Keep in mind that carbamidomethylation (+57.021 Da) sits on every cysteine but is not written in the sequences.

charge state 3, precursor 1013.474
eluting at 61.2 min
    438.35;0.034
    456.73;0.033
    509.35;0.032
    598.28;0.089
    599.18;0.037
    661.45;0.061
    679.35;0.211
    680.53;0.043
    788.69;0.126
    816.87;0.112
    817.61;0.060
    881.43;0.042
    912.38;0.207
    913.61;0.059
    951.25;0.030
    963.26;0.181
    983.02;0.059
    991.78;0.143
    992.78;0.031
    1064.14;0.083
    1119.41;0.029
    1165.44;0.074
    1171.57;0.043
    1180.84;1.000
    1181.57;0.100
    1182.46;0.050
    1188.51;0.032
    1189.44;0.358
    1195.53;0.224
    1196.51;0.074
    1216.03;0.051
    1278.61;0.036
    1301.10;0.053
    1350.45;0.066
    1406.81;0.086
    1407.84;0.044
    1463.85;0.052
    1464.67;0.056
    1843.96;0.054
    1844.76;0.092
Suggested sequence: GLP[Oxidation]GPP[Oxidation]GAP[Oxidation]GPQGFQGPPGEPGEPGGSGPMGPR
Chance of being right: 35%
Interpreted peaks: [(1180.84, "y25²⁺"), (1195.53, "y13"), (679.35, "b8"), (912.38, "y10"), (788.69, "y17²⁺"), (816.87, "y18²⁺"), (598.28, "y13²⁺"), (1406.81, "b15"), (1064.14, "b23²⁺"), (1196.51, "y13 13C"), (661.45, "b8-H2O"), (983.02, "y21²⁺"), (1464.67, "b16 13C"), (1843.96, "b20"), (1301.10, "y28²⁺"), (1463.85, "b16"), (1216.03, "y26²⁺"), (1407.84, "b15 13C"), (1171.57, "y25-H2O²⁺"), (680.53, "b8 13C"), (1278.61, "b14"), (438.35, "b5"), (456.73, "y10²⁺")]

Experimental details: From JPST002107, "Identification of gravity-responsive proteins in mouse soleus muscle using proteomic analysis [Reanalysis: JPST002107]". Sample: Mus musculus. Experimental condition: strain: C57BL/6J; material: soleus muscle; treatment: hypergravity. Proteolysis was carried out with trypsin. Data acquired on LTQ Orbitrap Elite. Fragment m/z values are accurate only to about 0.5.